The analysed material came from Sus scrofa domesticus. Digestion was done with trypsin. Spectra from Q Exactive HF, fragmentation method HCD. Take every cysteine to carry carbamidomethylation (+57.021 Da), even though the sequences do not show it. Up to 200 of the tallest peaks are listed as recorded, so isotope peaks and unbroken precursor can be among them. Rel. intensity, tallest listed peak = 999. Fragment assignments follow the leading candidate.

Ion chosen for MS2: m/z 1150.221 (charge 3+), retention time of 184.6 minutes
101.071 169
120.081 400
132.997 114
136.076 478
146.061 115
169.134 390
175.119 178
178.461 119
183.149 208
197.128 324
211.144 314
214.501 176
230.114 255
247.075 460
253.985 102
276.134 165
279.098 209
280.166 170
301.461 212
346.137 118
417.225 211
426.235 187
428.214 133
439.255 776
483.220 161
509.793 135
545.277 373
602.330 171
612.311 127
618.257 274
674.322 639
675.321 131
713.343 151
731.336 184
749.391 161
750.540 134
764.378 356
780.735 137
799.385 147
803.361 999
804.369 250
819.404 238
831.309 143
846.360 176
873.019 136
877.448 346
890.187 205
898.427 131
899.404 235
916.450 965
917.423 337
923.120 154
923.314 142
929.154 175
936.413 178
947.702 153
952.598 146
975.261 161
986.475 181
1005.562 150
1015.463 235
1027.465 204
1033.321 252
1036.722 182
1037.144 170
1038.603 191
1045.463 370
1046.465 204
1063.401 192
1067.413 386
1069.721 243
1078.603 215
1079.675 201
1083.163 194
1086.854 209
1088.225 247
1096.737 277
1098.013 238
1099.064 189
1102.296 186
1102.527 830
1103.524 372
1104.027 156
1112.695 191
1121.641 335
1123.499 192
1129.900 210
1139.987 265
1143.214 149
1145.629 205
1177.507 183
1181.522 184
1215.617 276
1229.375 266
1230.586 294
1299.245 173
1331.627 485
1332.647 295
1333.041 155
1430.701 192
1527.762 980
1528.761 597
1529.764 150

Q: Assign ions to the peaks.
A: 175.119 -> y1 +R | 417.225 -> y3 +NQ | 545.277 -> y4 +Q | 674.322 -> y5 +E | 803.361 -> y6 +E | 916.450 -> y7 +L | 1102.527 -> y8 +W | 1230.586 -> y9 +Q | 1331.627 -> y10 +T | 1430.701 -> y11 +V | 1527.762 -> y12 +P | 764.378 -> y12^2+ | 247.075 -> b2 +DM | 346.137 -> b3 +V | 618.257 -> b7 | 731.336 -> b8 +L | 846.360 -> b9 +D | 1045.463 -> b11 +AQ | 898.427 -> y7-H2O | 819.404 -> y13-H2O^2+ | 713.343 -> b8-H2O | 899.404 -> b10-H2O | 1027.465 -> b11-H2O | 169.134 -> internal-PV-CO | 183.149 -> internal-PL-CO | 197.128 -> internal-PV | 211.144 -> internal-PL | 230.114 -> internal-TQ | 276.134 -> internal-FQ | 279.098 -> internal-DY | 426.235 -> internal-QPVT | 428.214 -> internal-LDAQ | 439.255 -> internal-PLLD | 612.311 -> internal-PVTQW | 749.391 -> internal-PLLDYF | 101.071 -> Imm-Q | 120.081 -> Imm-F | 136.076 -> Imm-Y | 675.321 -> y5 iso1 | 804.369 -> y6 iso1 | 1046.465 -> b11 iso1 | 1103.524 -> y8 iso1 | 1528.761 -> y12 iso1 | 1529.764 -> y12 iso2

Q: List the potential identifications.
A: DMVGSGALDAQPLLDYFQPVTQWLEEQNQR
Match confidence: near certain